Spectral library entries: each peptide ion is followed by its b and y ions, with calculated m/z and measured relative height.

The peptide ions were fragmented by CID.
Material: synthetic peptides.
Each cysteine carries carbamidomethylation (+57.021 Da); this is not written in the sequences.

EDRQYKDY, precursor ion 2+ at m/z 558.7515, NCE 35
[
182.081  3 "y1"
297.108  19 "y2"
346.654  7 "b5^2+"
401.178  7 "b3"
410.701  9 "b6^2+"
425.203  7 "y3"
436.717  42 "y6^2+"
468.215  100 "b7^2+"
494.230  29 "y7^2+"
529.237  9 "b4"
588.266  2 "y4"
692.300  21 "b5"
716.325  1 "y5"
820.395  31 "b6"
935.422  2 "b7"
]

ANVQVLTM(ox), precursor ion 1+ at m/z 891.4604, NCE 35
[
267.101  6 "y2"
285.156  6 "b3"
380.185  10 "y3"
413.214  6 "b4"
479.253  32 "y4"
512.283  65 "b5"
607.312  27 "y5"
625.367  92 "b6"
706.380  12 "y6"
726.414  100 "b7"
820.423  1 "y7"
]

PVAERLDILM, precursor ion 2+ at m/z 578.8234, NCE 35
[
197.128  7 "b2"
263.142  24 "y2"
268.166  2 "b3"
277.158  3 "b5^2+"
333.700  1 "b6^2+"
376.226  5 "y3"
391.214  23 "b7^2+"
397.208  15 "b4"
445.244  2 "y7^2+"
447.756  83 "b8^2+"
480.763  2 "y8^2+"
491.253  18 "y4"
504.298  100 "b9^2+"
530.297  2 "y9^2+"
553.309  8 "b5"
604.337  2 "y5"
666.393  7 "b6"
760.439  4 "y6"
781.420  19 "b7"
889.481  4 "y7"
894.504  79 "b8"
960.518  37 "y8"
1007.588  35 "b9"
1059.587  3 "y9"
]

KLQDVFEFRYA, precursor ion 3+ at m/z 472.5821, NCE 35
[
185.626  1 "b3^2+"
242.186  2 "b2"
243.140  2 "b4^2+"
253.118  14 "y2"
278.648  32 "y4^2+"
292.674  12 "b5^2+"
343.169  26 "y5^2+"
366.208  41 "b6^2+"
370.245  9 "b3"
409.219  14 "y3"
416.703  60 "y6^2+"
430.729  45 "b7^2+"
485.272  13 "b4"
504.263  10 "b8^2+"
523.751  5 "y8^2+"
556.288  91 "y4"
582.314  25 "b9^2+"
584.340  100 "b5"
587.780  3 "y9^2+"
644.322  2 "y10^2+"
663.846  37 "b10^2+"
685.330  75 "y5"
731.409  29 "b6"
832.399  15 "y6"
860.451  7 "b7"
]

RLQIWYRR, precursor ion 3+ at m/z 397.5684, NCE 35
[
166.114  1 "y2^2+"
175.119  37 "y1"
199.629  5 "b3^2+"
247.645  6 "y3^2+"
256.171  2 "b4^2+"
270.192  12 "b2"
331.220  8 "y2"
340.685  21 "y4^2+"
349.211  11 "b5^2+"
430.742  3 "b6^2+"
461.256  23 "y6^2+"
494.283  39 "y3"
508.793  50 "b7^2+"
511.335  75 "b4"
517.798  100 "y7^2+"
680.363  6 "y4"
697.414  9 "b5"
860.478  4 "b6"
]

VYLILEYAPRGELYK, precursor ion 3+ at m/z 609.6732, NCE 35
[
263.139  10 "b2"
376.223  7 "b3"
431.743  3 "y7^2+"
467.261  4 "y8^2+"
489.307  5 "b4"
548.793  4 "y9^2+"
602.391  2 "b5"
669.856  32 "y11^2+"
726.398  32 "y12^2+"
731.434  1 "b6"
782.940  100 "y13^2+"
864.472  7 "y14^2+"
894.497  1 "b7"
]

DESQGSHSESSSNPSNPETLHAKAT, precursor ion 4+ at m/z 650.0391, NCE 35
[
245.077  5 "b2"
332.109  1 "b3"
371.216  1 "y7^2+"
390.235  1 "y4"
422.554  13 "y12^3+"
460.569  5 "y13^3+"
479.181  3 "b9^2+"
484.264  6 "y9^2+"
489.579  4 "y14^3+"
517.189  1 "b5"
518.590  2 "y15^3+"
522.697  3 "b10^2+"
527.294  3 "y5"
541.285  5 "y10^2+"
547.601  2 "y16^3+"
566.213  5 "b11^2+"
584.801  8 "y11^2+"
590.615  3 "y17^3+"
604.221  4 "b6"
609.729  7 "b12^2+"
633.328  100 "y12^2+"
665.312  1 "y19^3+"
666.750  12 "b13^2+"
690.349  19 "y13^2+"
694.323  2 "y20^3+"
713.330  10 "y21^3+"
733.865  4 "y14^2+"
741.425  4 "y7"
756.016  6 "y22^3+"
758.793  1 "b15^2+"
760.320  1 "b22^3+"
777.381  4 "y15^2+"
785.027  42 "y23^3+"
820.897  4 "y16^2+"
826.697  1 "b24^3+"
828.312  1 "b8"
864.341  1 "b17^2+"
870.468  2 "y8"
957.354  2 "b9"
967.521  2 "y9"
1044.386  2 "b10"
1131.418  1 "b11"
1332.493  1 "b13"
]

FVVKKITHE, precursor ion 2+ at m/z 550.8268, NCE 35
[
247.144  22 "b2"
285.119  10 "y2"
301.705  2 "b5^2+"
346.213  5 "b3"
378.224  4 "y6^2+"
386.167  9 "y3"
408.771  2 "b7^2+"
427.758  48 "y7^2+"
474.307  2 "b4"
477.293  100 "y8^2+"
499.251  13 "y4"
602.402  4 "b5"
627.346  33 "y5"
715.487  9 "b6"
755.441  30 "y6"
816.534  8 "b7"
854.509  43 "y7"
953.578  4 "y8"
]

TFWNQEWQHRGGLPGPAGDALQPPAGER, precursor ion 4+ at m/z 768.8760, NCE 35
[
265.140  2 "y5^2+"
313.666  16 "y6^2+"
377.696  1 "y7^2+"
432.220  2 "y4"
469.756  1 "y9^2+"
529.273  8 "y5"
591.299  1 "y12^2+"
605.987  3 "y19^3+"
626.326  100 "y6"
629.275  2 "b9^2+"
631.304  3 "b16^3+"
654.983  3 "b17^3+"
668.336  1 "y14^2+"
673.991  3 "b18^3+"
677.304  3 "b5"
694.359  2 "y21^3+"
707.326  4 "b10^2+"
712.333  42 "b19^3+"
716.863  5 "y15^2+"
736.012  64 "b20^3+"
754.384  29 "y7"
756.386  10 "y22^3+"
773.707  15 "b21^3+"
799.400  2 "y23^3+"
806.347  3 "b6"
816.393  81 "b22^3+"
820.889  30 "b13^2+"
830.426  2 "y18^2+"
867.468  8 "y8"
869.416  4 "b14^2+"
880.100  1 "y25^3+"
881.095  2 "b24^3+"
897.927  3 "b15^2+"
904.774  2 "b25^3+"
938.505  2 "y9"
942.127  24 "y26^3+"
946.453  1 "b16^2+"
966.795  2 "b27^3+"
981.972  5 "b17^2+"
991.150  3 "y27^3+"
992.426  2 "b7"
1010.482  4 "b18^2+"
1053.532  2 "y10"
1067.996  19 "b19^2+"
1103.514  68 "b20^2+"
1110.554  2 "y11"
1160.056  13 "b21^2+"
1224.086  34 "b22^2+"
]